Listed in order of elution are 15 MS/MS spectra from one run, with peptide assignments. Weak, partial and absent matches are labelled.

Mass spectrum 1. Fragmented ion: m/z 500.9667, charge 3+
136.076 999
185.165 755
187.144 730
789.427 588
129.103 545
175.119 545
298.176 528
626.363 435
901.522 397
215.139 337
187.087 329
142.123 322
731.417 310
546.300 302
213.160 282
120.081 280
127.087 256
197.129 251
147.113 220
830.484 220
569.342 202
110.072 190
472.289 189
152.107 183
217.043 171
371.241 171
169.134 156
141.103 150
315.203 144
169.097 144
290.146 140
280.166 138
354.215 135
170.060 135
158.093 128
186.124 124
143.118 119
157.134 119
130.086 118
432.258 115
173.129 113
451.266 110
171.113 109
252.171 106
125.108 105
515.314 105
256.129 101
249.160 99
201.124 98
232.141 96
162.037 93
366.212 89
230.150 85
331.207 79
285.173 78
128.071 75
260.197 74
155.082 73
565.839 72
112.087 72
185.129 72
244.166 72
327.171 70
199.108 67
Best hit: LTQQKAEGALSLLK selected as M+1
Estimated confidence: 0.99
Fragment ions:
ion	m/z
y1	147.113
y2	260.197
y3²⁺	187.144
y8	830.484
y9	901.522
y9²⁺	451.266
y10²⁺	515.314
b2	215.139
y1-H2O	129.103
y1-NH3	130.086
b2-H2O	197.129
a3	315.203

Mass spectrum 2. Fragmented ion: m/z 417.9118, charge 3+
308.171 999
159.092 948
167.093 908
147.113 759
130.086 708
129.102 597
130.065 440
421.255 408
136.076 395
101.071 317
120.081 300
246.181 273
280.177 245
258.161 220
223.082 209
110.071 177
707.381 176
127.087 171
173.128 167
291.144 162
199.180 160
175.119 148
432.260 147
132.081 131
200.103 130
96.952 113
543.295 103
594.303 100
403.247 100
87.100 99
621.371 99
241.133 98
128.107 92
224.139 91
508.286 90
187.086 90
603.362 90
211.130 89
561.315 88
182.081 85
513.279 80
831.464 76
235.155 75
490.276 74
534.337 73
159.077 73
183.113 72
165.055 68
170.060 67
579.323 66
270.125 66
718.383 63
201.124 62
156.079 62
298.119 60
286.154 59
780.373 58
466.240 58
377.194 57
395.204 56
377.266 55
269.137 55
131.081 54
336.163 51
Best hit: LLH(cam)LSAQWVK
Estimated confidence: 0.85
Fragment ions:
ion	m/z
y1	147.113
y2	246.181
y3	432.260
y6	718.383
y7	831.464
y8²⁺	513.279
b3	421.255
b3²⁺	211.130
b4	534.337
b5	621.371
y1-H2O	129.102
y1-NH3	130.086
y4-NH3	543.295
b3-H2O	403.247
b5-H2O	603.362
a2	199.180
internal H(cam)LS-H2O	377.194
internal H(cam)LS	395.204
internal H(cam)LSA	466.240
internal LH(cam)LS	508.286
Q immonium	101.071
H immonium	110.071
W immonium	159.092

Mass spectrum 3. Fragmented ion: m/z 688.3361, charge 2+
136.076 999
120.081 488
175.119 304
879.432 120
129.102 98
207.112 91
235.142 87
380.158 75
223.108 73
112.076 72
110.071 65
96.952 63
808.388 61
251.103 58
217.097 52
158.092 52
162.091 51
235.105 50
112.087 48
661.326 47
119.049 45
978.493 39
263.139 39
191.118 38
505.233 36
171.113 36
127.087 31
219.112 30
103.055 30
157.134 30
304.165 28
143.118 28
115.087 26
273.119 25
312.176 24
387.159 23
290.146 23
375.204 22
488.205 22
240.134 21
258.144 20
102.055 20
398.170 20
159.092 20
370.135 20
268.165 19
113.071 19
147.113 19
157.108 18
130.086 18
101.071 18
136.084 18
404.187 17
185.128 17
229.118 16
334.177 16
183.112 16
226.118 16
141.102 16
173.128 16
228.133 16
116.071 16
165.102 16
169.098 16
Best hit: FSYVAFK(fo)TNDR
Estimated confidence: 0.90
Fragment ions:
ion	m/z
y1	175.119
y2	290.146
y3	404.187
y4	505.233
y5	661.326
y6	808.388
y7	879.432
y8	978.493
b2	235.105
b3	398.170
y1-H2O	157.108
y1-NH3	158.092
y2-NH3	273.119
y3-NH3	387.159
y4-NH3	488.205
b2-H2O	217.097
b3-H2O	380.158
a2	207.112
internal VA-CO	143.118
internal VA	171.113
internal AF-CO	191.118
internal AF	219.112
internal SY-CO	223.108
internal YV-CO	235.142
internal K(fo)T-H2O	240.134
internal SY	251.103
internal K(fo)T	258.144
internal YV	263.139
internal FK(fo)	304.165
internal YVA	334.177
internal AFK(fo)	375.204
R-NH3 immonium	112.087
F immonium	120.081
Y immonium	136.076

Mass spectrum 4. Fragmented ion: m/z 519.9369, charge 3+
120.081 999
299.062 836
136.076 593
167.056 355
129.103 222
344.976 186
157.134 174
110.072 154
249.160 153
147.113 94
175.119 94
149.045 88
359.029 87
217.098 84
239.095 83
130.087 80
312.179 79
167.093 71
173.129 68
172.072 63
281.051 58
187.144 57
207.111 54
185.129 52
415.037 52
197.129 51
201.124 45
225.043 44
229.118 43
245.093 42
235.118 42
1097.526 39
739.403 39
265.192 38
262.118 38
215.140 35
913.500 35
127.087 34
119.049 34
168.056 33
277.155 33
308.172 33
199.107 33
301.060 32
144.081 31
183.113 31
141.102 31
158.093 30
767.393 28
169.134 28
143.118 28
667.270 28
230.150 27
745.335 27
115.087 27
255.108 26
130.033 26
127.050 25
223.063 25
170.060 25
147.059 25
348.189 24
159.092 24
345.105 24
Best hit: no peptide assigned

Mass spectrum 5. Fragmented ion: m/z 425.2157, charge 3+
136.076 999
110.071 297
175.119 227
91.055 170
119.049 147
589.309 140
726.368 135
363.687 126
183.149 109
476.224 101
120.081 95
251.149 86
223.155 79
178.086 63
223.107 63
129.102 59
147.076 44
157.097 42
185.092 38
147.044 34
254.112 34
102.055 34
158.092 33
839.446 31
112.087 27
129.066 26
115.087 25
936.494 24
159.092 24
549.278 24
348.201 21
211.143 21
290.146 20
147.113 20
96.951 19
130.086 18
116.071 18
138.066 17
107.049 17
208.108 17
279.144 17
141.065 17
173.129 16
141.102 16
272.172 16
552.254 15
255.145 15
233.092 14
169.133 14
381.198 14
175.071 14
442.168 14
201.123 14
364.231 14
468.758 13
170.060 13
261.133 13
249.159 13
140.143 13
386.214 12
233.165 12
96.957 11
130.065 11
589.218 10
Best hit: YSSPIHIWDR
Estimated confidence: 0.99
Fragment ions:
ion	m/z
y1	175.119
y2	290.146
y3	476.224
y4	589.309
y5	726.368
y5²⁺	363.687
y6	839.446
y7²⁺	468.758
y1-NH3	158.092
b2-H2O	233.092
a2	223.107
internal SS-CO	147.076
internal SP-CO	157.097
internal SS	175.071
internal PI-CO	183.149
internal SP	185.092
internal PI	211.143
internal IH-CO	223.155
internal IH	251.149
internal PIH	348.201
internal IHI	364.231
internal HIWD	552.254
H immonium	110.071
R-NH3 immonium	112.087
Y immonium	136.076
W immonium	159.092

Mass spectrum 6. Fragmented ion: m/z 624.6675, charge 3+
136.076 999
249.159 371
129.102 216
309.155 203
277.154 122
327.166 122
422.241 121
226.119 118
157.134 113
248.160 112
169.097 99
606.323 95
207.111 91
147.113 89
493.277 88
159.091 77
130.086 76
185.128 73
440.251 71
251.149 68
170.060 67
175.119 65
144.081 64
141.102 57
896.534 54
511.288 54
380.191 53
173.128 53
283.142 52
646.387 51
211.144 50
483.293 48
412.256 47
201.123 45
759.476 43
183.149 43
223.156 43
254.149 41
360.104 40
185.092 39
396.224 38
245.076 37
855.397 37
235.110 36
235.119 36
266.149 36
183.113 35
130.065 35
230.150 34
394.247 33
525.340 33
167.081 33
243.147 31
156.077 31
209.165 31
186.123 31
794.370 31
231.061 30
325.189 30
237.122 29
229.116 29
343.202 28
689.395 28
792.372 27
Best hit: no reliable match

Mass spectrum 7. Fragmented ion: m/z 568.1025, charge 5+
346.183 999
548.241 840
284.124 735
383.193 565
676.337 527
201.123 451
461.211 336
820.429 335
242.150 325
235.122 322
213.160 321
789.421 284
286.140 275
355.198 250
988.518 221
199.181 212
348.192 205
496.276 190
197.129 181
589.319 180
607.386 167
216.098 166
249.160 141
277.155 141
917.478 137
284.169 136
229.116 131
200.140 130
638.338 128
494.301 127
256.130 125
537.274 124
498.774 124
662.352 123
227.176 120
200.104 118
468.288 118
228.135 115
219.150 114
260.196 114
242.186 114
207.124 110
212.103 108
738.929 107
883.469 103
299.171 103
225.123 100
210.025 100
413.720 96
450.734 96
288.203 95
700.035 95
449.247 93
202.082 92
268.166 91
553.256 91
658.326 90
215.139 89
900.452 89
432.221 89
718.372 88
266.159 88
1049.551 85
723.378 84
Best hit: ATPGEVLANAFGLRHSQVAQIKSN(deam)GNR
Estimated confidence: 0.90
Fragment ions:
ion	m/z
y3	346.183
y4	461.211
y5	548.241
y6	676.337
y7	789.421
y8	917.478
y9	988.518
y16²⁺	883.469
y16³⁺	589.319
y17³⁺	638.338
y19²⁺	1049.551
y19³⁺	700.035
y6-H2O	658.326
y8-NH3	900.452
y8-NH3²⁺	450.734
a3	242.150
internal TPG	256.130
internal PGE	284.124
internal GEV	286.140
internal LAN	299.171
internal PGEV	383.193
internal PGEVL	496.276

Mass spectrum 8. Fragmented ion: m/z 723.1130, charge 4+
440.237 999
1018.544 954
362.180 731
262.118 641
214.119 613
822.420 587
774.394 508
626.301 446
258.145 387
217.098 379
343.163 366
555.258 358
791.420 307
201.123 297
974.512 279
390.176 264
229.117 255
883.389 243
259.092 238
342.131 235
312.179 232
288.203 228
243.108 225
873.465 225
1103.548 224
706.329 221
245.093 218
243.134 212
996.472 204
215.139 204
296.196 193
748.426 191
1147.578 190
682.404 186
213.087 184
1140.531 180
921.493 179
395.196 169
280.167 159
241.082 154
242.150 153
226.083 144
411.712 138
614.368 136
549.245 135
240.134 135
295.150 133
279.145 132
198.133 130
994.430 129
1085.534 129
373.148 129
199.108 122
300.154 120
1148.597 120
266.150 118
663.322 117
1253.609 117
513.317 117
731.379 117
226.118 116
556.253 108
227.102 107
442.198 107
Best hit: FNQPIFHC(cam)NNISGLVEPVVPADQHR selected as M+1
Estimated confidence: 0.90
Fragment ions:
ion	m/z
y2	312.179
y3	440.237
y4	555.258
y5	626.301
y6²⁺	362.180
y7	822.420
y7²⁺	411.712
y8	921.493
y9	1018.544
y10	1147.578
b2	262.118
b3	390.176
y2-NH3	295.150
y6-NH3	706.329
b2-NH3	245.093
b3-NH3	373.148
internal ISG-H2O	240.134
internal ISG	258.145
internal PVV	296.196
internal PADQH	549.245

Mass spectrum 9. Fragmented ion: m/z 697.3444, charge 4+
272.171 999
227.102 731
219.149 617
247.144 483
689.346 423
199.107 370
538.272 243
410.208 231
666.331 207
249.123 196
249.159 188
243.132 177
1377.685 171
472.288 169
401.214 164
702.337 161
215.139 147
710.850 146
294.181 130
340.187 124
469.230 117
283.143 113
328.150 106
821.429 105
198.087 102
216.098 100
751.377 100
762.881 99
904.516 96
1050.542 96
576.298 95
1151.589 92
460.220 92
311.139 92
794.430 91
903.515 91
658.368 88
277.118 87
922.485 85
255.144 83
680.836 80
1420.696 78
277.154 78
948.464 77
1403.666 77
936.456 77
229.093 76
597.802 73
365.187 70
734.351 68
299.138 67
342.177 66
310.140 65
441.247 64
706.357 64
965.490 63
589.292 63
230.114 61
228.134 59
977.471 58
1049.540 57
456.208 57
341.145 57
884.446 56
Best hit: no peptide assigned

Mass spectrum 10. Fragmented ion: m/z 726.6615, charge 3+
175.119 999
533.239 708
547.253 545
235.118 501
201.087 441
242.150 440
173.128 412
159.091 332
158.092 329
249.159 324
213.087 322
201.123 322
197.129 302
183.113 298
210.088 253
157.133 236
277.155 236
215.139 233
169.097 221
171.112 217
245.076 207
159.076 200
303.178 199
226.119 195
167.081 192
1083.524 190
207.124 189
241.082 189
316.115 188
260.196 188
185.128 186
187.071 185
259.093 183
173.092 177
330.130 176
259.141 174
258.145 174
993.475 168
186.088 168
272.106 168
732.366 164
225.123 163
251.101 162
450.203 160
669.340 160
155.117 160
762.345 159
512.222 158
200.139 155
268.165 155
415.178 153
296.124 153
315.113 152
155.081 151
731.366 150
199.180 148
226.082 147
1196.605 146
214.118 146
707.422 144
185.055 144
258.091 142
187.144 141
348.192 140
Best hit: unassigned

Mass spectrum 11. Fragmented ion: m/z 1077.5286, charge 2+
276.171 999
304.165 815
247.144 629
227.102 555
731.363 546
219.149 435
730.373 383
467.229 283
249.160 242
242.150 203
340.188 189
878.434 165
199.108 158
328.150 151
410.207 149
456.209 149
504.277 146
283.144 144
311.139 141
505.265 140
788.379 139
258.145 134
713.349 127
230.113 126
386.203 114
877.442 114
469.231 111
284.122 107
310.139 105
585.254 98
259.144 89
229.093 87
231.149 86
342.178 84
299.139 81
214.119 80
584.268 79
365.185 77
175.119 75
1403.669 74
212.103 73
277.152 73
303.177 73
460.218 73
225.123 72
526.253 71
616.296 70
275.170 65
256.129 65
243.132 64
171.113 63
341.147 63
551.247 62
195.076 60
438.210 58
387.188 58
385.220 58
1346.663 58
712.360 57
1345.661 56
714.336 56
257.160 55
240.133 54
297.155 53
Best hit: not identified

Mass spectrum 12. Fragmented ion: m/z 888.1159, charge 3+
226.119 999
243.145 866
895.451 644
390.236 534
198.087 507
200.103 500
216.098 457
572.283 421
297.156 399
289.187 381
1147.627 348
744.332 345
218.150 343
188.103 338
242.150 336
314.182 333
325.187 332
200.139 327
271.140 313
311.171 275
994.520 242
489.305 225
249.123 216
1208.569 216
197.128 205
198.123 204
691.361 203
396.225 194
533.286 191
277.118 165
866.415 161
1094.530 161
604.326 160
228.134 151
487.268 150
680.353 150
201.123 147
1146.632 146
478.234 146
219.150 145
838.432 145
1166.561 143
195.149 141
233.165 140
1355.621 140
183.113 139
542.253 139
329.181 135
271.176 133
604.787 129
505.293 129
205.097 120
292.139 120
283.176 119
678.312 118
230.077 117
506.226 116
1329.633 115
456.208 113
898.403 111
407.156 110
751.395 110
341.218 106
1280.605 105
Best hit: AK(carb)APVQAHFGELDNFVGFSDVTAAK
Estimated confidence: 0.35
Fragment ions:
ion	m/z
y2	218.150
y3	289.187
y4	390.236
y5	489.305
y6	604.326
y7	691.361
y8	838.432
y9	895.451
y10	994.520
b2	243.145
b3	314.182
y2-H2O	200.139
y2-NH3	201.123
y3-H2O	271.176
y22-NH3²⁺	1166.561
b2-NH3	226.119
b3-NH3	297.156
b6-NH3²⁺	311.171
internal PVQ	325.187
internal APVQ	396.225
internal GFSD	407.156
internal PVQAH	533.286
internal PVQAHF	680.353

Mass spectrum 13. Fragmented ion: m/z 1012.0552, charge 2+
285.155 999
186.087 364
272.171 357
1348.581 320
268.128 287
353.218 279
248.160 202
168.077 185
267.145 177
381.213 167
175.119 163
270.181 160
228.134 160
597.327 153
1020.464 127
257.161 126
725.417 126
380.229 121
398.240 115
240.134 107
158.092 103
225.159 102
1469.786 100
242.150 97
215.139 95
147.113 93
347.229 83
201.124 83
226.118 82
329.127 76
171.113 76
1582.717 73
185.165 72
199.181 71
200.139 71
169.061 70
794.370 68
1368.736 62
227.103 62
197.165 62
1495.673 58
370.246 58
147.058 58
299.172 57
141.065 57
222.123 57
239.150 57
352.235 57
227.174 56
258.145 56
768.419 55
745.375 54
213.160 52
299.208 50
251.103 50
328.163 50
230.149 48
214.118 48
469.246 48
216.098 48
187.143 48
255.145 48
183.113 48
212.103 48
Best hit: not identified

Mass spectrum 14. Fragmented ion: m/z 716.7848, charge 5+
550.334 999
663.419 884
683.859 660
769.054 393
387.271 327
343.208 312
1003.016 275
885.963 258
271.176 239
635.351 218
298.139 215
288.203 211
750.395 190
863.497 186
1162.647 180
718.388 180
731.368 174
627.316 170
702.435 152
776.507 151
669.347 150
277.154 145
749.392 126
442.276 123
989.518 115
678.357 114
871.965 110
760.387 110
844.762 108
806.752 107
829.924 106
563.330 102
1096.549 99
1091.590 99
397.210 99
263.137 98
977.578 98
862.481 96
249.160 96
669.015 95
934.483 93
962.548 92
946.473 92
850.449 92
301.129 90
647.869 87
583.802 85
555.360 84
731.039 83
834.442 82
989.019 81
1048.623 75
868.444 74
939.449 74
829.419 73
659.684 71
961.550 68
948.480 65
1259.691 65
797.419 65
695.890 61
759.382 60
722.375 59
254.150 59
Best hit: LSAEYVRLYRN(deam)GIYAPHWNINANSLLYVIR
Estimated confidence: 0.90
Fragment ions:
ion	m/z
y2	288.203
y3	387.271
y4	550.334
y5	663.419
y6	776.507
y8	977.578
y9	1048.623
y10	1162.647
b11²⁺	683.859
b14²⁺	850.449
b15²⁺	885.963
b16²⁺	934.483
b17²⁺	1003.016
b17³⁺	669.015
b18³⁺	731.039
b19³⁺	769.054
b20³⁺	806.752
b21³⁺	844.762
b22³⁺	868.444
y2-NH3	271.176
b3-H2O	254.150
internal LY-CO	249.160
internal YV	263.137
internal LY	277.154
internal WN	301.129
b17³⁺ iso1	669.347
b18³⁺ iso1	731.368

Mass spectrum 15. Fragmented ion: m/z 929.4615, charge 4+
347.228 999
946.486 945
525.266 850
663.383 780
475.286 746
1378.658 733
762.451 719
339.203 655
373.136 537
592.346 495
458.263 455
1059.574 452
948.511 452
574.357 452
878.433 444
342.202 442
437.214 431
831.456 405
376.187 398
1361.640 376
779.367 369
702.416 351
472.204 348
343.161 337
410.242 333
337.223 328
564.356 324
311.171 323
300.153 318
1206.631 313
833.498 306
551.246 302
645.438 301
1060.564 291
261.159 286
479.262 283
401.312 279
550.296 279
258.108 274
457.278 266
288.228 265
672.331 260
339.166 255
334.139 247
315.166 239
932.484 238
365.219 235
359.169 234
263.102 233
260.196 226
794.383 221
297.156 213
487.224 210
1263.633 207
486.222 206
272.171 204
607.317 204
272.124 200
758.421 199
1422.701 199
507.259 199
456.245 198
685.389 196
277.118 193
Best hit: LLDLHAVADSNNDPQLADFIESEFLDEQVQSIK selected as M+1
Estimated confidence: 0.99
Fragment ions:
ion	m/z
y2	260.196
y3	347.228
y4	475.286
y5	574.357
y6	702.416
y7	831.456
y8	946.486
y9	1059.574
y10	1206.631
y12	1422.701
b3	342.202
b5	592.346
b6	663.383
b7	762.451
b8	833.498
b9	948.511
b12	1263.633
b13	1378.658
y4-H2O	457.278
y4-NH3	458.263
y6-NH3	685.389
b13-NH3	1361.640
internal EQ	258.108
internal FI	261.159
internal DF	263.102
internal EF	277.118
internal VQS-H2O	297.156
internal LAD	300.153
internal VQS	315.166
internal ADF	334.139
internal PQL	339.203
internal DEQ	373.136
internal DFI	376.187
internal PQLA	410.242
internal DLHA	437.214
internal DEQV	472.204
internal LDLH	479.262
internal LDEQ	486.222
internal PQLAD	525.266
internal PQLADF	672.331

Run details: Digestion enzyme: trypsin. Fragmentation method: HCD.